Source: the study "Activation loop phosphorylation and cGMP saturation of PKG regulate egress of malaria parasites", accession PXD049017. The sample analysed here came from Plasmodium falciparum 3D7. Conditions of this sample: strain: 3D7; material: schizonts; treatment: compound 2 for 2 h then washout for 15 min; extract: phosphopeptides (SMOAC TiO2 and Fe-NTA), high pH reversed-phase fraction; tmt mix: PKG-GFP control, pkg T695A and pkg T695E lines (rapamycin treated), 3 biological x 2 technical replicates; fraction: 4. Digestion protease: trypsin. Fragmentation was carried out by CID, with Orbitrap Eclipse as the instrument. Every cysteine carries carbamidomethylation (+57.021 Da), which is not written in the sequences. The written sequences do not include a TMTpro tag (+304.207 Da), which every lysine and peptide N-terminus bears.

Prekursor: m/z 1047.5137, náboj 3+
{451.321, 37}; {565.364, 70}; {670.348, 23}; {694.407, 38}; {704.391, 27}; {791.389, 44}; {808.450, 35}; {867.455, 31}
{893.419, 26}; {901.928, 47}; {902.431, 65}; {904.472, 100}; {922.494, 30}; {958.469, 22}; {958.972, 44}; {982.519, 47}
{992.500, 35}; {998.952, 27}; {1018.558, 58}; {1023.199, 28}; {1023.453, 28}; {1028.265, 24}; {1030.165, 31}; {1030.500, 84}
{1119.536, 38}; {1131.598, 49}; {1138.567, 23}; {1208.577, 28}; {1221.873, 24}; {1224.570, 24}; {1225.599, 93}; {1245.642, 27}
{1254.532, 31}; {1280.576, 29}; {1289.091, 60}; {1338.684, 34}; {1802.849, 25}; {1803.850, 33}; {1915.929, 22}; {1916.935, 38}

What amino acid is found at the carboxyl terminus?
K, that is, lysine.

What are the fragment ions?
y1 +K = 451.321; y2 +N = 565.364; y3 +E = 694.407; y4 +N = 808.450; y5 +N = 922.494; y7 +ES = 1138.567; y8 +S = 1225.599; y9 +L = 1338.684; b4 = 791.389; b5 +L = 904.472; b7 +LN = 1131.598; b8 +N = 1245.642; b13 = 1802.849; b14 +L = 1915.929; y6-NH3 = 992.500; y8-NH3 = 1208.577; b13 13C = 1803.850; b14 13C = 1916.935

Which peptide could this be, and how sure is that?
- QDDQLLNNNNDDVLSESNNENK - 99%

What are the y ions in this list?
y1, y2, y3, y4, y5, y7, y8 and y9.

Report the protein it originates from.
Surface protein P113 (P113, Q8ILP3), residues 710 to 731.

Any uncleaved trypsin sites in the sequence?
None present.